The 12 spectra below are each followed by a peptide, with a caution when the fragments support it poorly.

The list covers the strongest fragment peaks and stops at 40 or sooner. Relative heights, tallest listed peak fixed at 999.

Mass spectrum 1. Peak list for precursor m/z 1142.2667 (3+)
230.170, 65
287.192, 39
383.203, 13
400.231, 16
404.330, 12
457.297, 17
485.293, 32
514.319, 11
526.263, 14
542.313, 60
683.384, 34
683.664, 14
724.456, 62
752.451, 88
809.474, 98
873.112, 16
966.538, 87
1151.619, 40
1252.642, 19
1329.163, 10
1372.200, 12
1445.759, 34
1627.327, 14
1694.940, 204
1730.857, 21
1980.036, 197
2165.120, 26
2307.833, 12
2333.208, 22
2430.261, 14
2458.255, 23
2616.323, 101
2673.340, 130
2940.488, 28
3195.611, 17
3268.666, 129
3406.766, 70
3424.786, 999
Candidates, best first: {"[TMT6plex]-GPTGPIGP[Oxidation]P[Oxidation]GPAGQP[Oxidation]GDK[TMT6plex]GEGGAP[Oxidation]GLP[Oxidation]GIAGPR": "very low", "[TMT6plex]-GPTGPIGPP[Oxidation]GP[Oxidation]AGQP[Oxidation]GDK[TMT6plex]GEGGAP[Oxidation]GLP[Oxidation]GIAGPR": "very low"}
What each peak is, assuming the first:
230.170 → intact tag
287.192 → b1
383.203 → y4-NH3
400.231 → y4
457.297 → a3
485.293 → b3
514.319 → a4
542.313 → b4
683.384 → y7
724.456 → a6
752.451 → b6
809.474 → b7
966.538 → y10
1151.619 → y13
1445.759 → b14
1694.940 → y16
1730.857 → b17
1980.036 → y19
2165.120 → y21
2333.208 → y23
2616.323 → y26
2673.340 → y27
2940.488 → y30
3424.786 → parent

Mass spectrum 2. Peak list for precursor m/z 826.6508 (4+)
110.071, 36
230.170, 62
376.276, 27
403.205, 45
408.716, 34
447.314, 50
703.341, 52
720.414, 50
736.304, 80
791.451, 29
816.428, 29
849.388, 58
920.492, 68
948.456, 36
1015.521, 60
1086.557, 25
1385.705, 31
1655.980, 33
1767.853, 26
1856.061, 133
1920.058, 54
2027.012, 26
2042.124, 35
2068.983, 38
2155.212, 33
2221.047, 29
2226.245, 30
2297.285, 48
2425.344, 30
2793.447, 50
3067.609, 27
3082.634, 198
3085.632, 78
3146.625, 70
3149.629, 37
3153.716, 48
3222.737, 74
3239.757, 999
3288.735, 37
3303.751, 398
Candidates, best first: {"[TMT6plex]-VLYDAELSQMQTHVSDTSVVLSMDNNR with a sodium ion in place of a proton (+21.982 Da); the site is not settled": "low"}
What each peak is:
110.071 → H immonium
230.170 → intact tag
403.205 → y3
720.414 → b4
736.304 → y6
791.451 → b5
849.388 → y7
920.492 → b6
948.456 → y8
2068.983 → b16

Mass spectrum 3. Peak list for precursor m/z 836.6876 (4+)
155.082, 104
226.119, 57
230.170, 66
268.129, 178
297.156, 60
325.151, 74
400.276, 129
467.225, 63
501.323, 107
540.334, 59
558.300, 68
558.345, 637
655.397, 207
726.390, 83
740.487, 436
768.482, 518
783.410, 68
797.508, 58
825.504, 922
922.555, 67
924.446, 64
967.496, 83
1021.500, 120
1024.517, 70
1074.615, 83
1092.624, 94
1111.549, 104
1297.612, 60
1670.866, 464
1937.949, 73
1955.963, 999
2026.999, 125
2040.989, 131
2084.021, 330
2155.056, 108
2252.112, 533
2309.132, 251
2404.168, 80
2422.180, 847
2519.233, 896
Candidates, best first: none found

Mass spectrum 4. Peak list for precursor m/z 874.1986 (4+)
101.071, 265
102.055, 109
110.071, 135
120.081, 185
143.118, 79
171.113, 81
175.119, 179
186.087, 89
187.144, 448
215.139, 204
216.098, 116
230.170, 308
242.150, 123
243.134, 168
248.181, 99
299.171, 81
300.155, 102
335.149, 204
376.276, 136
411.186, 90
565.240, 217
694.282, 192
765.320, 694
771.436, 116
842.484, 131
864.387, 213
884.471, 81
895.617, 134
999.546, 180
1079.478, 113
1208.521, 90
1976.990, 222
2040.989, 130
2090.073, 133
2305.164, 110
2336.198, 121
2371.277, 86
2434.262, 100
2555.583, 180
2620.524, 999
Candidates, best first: {"TLQGLEIELQSQLSM[Oxidation]K[TMT6plex]AGLENTVAETEC[Carbamidomethyl]R": "high"}
Modifications: oxidation on M15, a TMT 6/10/11-plex tag on K16 and carbamidomethylation on C28 | Mass error: +0.3 ppm | Protein's organism: Homo sapiens
What each peak is:
101.071 → Q immonium
102.055 → E immonium
175.119 → y1
187.144 → a2
215.139 → b2
230.170 → intact tag
242.150 → internal AGL
299.171 → internal LQG
300.155 → internal GLE
335.149 → y2
565.240 → y4
694.282 → y5
765.320 → y6
864.387 → y7
884.471 → b8
1079.478 → y9
1208.521 → y10
1976.990 → y16-CH4SO
2040.989 → y16
2090.073 → y17-CH4SO
2305.164 → y19-CH4SO

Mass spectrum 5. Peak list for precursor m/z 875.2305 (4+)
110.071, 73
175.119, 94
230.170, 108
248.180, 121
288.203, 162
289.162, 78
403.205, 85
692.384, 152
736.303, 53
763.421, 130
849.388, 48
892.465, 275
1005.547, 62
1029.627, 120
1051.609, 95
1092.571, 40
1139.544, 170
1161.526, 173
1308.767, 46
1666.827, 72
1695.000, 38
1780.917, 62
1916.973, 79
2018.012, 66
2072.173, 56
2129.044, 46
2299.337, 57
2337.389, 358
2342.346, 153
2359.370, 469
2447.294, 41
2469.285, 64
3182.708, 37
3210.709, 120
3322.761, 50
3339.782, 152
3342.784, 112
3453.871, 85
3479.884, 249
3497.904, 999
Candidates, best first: {"[TMT6plex]-TATESFASDPILYRPVAVALDTK[TMT6plex]GPEIR with a sodium ion in place of a proton (+21.982 Da) (unlocalised)": "low"}
What each peak is:
175.119 → y1
230.170 → intact tag
288.203 → y2
1029.627 → y7
1139.544 → b9
2342.346 → y19-NH3
2359.370 → y19
2469.285 → b21
3182.708 → a26
3210.709 → b26
3497.904 → parent

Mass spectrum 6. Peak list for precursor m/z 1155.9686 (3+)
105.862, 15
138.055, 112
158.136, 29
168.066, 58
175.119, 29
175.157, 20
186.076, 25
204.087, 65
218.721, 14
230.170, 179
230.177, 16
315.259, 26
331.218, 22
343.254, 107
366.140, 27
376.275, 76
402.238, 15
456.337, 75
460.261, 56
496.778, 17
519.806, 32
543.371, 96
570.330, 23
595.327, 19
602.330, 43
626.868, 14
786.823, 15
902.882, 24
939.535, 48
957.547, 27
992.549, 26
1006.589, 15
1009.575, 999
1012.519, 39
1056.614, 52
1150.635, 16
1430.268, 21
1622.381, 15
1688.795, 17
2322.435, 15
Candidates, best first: {"[TMT6plex]-LISPESTVM[Oxidation]LLEAQAATGGIIDPHRNEK[TMT6plex] with an M+1 precursor": "high"}
Modifications: a TMT 6/10/11-plex tag on the N-terminus, oxidation on M9 and a TMT 6/10/11-plex tag on K28 | Protein's organism: Homo sapiens
What each peak is:
230.170 → intact tag
315.259 → a1
343.254 → b1
376.275 → y1
456.337 → b2
496.778 → y6-NH3²⁺
543.371 → b3
602.330 → y3-NH3
939.535 → b7-H2O
957.547 → b7
992.549 → y6-NH3
1009.575 → y6
1056.614 → b8

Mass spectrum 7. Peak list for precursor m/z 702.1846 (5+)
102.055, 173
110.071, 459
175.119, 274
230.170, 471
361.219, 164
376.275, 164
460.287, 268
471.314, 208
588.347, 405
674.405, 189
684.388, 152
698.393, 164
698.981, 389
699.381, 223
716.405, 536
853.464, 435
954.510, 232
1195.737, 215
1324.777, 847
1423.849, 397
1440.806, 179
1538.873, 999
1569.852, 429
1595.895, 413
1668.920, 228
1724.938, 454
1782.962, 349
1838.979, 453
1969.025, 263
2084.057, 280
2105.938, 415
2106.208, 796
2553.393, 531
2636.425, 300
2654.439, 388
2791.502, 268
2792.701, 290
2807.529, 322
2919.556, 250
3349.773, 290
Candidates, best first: {"[TMT6plex]-AGLLAGDRLVEVN[Deamidated]GENVEK[TMT6plex]ETHQQVVSR": "very high"}
Modifications: a TMT 6/10/11-plex tag on the N-terminus, deamidation on N13 and a TMT 6/10/11-plex tag on K19 | Mass error: -0.8 ppm | Protein's organism: Homo sapiens
What each peak is:
102.055 → E immonium
110.071 → H immonium
175.119 → y1
230.170 → intact tag
361.219 → y3
460.287 → y4
471.314 → b3
588.347 → y5
698.393 → y6-H2O
699.381 → y6-NH3
716.405 → y6
853.464 → y7
954.510 → y8
1195.737 → b10
1324.777 → b11
1423.849 → b12
1440.806 → y10
1538.873 → b13
1569.852 → y11
1595.895 → b14
1668.920 → y12
1724.938 → b15
1782.962 → y13
1838.979 → b16
1969.025 → y15
2084.057 → y16
2553.393 → b20
2636.425 → b21-H2O
2654.439 → b21
2791.502 → b22
2919.556 → b23

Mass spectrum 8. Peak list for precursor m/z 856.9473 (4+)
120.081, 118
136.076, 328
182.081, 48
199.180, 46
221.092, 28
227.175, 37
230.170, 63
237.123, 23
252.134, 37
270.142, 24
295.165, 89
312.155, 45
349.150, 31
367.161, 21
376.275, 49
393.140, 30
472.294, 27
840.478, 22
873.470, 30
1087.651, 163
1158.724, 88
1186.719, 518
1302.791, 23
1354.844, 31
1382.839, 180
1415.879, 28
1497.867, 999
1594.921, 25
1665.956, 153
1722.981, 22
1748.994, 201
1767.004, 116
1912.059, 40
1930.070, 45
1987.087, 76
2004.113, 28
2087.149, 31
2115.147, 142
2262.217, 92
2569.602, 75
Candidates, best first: {"[TMT6plex]-IEGSNK[TMT6plex]VPVDPATYGQFYGGDSYIILY": "very high"}
Modifications: a TMT 6/10/11-plex tag on the N-terminus and a TMT 6/10/11-plex tag on K6 | Mass error: -1.3 ppm | Protein's organism: Homo sapiens
What each peak is:
120.081 → F immonium
136.076 → Y immonium
182.081 → y1
199.180 → internal II-CO
221.092 → internal YG
227.175 → internal II
230.170 → intact tag
295.165 → y2
312.155 → internal PVD
349.150 → internal YGQ
393.140 → internal YGGD
472.294 → b2
1087.651 → b6
1158.724 → a7
1186.719 → b7
1354.844 → a9
1382.839 → b9
1497.867 → b10
1594.921 → b11
1665.956 → b12
1748.994 → b13-H2O
1767.004 → b13
1912.059 → b14-H2O
1930.070 → b14
1987.087 → b15
2087.149 → a16
2115.147 → b16
2262.217 → b17

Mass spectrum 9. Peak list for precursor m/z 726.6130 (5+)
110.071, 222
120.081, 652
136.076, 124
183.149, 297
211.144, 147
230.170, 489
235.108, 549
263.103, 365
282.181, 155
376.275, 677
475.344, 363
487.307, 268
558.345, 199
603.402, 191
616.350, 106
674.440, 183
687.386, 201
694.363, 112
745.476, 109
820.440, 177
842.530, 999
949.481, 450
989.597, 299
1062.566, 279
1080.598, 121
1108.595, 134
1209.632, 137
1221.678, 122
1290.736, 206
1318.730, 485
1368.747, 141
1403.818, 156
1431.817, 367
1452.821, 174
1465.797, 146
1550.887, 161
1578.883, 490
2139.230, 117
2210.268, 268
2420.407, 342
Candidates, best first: {"DFAEK[TMT6plex]ELFPIAAQVDK[TMT6plex]EHLFPAAQVK[TMT6plex]": "very high"}
Modifications: a TMT 6/10/11-plex tag on K5, a TMT 6/10/11-plex tag on K16 and a TMT 6/10/11-plex tag on K26 | Mass error: +0.4 ppm | Protein's organism: Homo sapiens
What each peak is:
110.071 → H immonium
120.081 → F immonium
183.149 → internal PI-CO
211.144 → internal PI
230.170 → intact tag
235.108 → a2
263.103 → b2
282.181 → internal PIA
376.275 → y1
475.344 → y2
487.307 → internal EK[TMT6plex]
558.345 → internal AEK[TMT6plex]
603.402 → y3
616.350 → internal EK[TMT6plex]E
674.440 → y4
687.386 → internal AEK[TMT6plex]E
745.476 → y5
820.440 → b5
842.530 → y6
949.481 → b6
989.597 → y7
1062.566 → b7
1209.632 → b8
2139.230 → y15
2210.268 → y16
2420.407 → y18

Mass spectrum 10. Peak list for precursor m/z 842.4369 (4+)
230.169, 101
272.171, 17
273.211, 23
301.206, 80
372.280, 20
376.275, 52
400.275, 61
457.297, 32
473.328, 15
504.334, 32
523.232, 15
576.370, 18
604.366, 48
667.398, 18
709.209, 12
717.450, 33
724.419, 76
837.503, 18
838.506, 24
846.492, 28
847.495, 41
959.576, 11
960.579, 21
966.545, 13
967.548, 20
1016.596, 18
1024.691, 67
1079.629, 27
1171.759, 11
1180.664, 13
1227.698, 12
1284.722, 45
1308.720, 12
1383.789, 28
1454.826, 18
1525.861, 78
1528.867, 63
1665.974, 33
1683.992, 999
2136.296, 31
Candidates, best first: {"C[Carbamidomethyl]C[Carbamidomethyl]VEC[Carbamidomethyl]PPC[Carbamidomethyl]PAPPVAGPSVFLFPPK[TMT6plex]PK[TMT6plex]": "low"}
What each peak is:
230.169 → intact tag
376.275 → y1
473.328 → y2
504.334 → y5-NH3²⁺
709.209 → b5
1024.691 → y5
1171.759 → y6
2136.296 → y16

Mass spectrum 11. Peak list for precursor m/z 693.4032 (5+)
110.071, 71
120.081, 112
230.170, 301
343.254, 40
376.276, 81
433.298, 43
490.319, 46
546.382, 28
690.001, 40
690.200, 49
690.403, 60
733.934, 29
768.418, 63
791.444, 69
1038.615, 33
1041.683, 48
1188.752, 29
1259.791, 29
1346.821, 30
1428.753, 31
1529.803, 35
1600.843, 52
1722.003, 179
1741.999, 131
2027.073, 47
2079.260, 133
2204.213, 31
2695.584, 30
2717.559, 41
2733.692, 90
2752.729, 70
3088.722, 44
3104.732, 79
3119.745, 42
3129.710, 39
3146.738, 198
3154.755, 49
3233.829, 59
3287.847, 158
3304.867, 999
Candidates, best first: {"[TMT6plex]-LLNNK[TMT6plex]FASFIDK[TMT6plex]VQFLEQQNK[TMT6plex] with a sodium ion in place of a proton (+21.982 Da); the site is not settled": "high"}
Protein's organism: Homo sapiens
What each peak is:
120.081 → F immonium
230.170 → intact tag
343.254 → b1
376.276 → y1
490.319 → y2
690.001 → parent-NH3⁵⁺
690.200 → parent-NH3⁵⁺ isotope
690.403 → parent-NH3⁵⁺ 2nd isotope
1041.683 → b5
1188.752 → b6
1259.791 → b7
1346.821 → b8
1722.003 → b11
1741.999 → y10
2079.260 → b12
2204.213 → y14
2717.559 → b17

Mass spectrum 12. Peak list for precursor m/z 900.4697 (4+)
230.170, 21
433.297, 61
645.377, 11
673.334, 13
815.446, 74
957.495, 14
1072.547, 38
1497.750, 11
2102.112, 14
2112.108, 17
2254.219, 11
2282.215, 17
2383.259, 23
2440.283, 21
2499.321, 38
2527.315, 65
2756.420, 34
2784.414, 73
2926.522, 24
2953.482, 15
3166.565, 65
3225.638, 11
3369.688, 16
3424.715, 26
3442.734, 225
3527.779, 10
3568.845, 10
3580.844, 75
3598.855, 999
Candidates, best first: unidentified

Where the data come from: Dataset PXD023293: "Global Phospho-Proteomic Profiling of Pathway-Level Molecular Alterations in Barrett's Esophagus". Source organism: Homo sapiens. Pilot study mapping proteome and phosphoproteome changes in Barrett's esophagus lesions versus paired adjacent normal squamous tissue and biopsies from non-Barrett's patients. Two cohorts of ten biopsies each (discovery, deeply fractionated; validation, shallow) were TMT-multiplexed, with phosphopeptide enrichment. The peptides come from proteins digested with trypsin. The measurements were made on Q Exactive HF-X. Fragment peaks have been charge-reduced to 1+ wherever their charge could be determined.